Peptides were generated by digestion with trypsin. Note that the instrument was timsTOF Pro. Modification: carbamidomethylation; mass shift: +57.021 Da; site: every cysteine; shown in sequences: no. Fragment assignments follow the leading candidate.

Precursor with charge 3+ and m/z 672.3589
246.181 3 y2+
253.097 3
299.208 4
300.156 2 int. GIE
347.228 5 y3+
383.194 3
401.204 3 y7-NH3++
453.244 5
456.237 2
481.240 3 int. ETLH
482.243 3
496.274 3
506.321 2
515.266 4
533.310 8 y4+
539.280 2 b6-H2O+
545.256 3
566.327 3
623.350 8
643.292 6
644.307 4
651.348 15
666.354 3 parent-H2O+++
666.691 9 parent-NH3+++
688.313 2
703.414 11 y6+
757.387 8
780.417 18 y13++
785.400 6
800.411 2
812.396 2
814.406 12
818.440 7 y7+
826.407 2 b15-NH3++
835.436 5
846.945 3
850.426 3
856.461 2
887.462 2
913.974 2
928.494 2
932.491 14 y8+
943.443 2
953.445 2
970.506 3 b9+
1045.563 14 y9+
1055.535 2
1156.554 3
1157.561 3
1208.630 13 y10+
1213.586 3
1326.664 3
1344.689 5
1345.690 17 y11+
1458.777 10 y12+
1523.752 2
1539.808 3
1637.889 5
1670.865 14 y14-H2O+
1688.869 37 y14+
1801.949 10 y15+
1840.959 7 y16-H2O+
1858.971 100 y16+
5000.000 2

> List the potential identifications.
  GVGIETLHYLNDGLWTVK [high]

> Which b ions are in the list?
b9.

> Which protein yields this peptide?
PUA domain-containing protein (XAT740_LOCUS50502, A0A816CCI5, Adineta ricciae), residues 163 to 180.

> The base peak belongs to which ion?
m/z: 1858.971 | Ion: y16+ | Description: the last 16 residues (GIETLHYLNDGLWTVK), charge 1+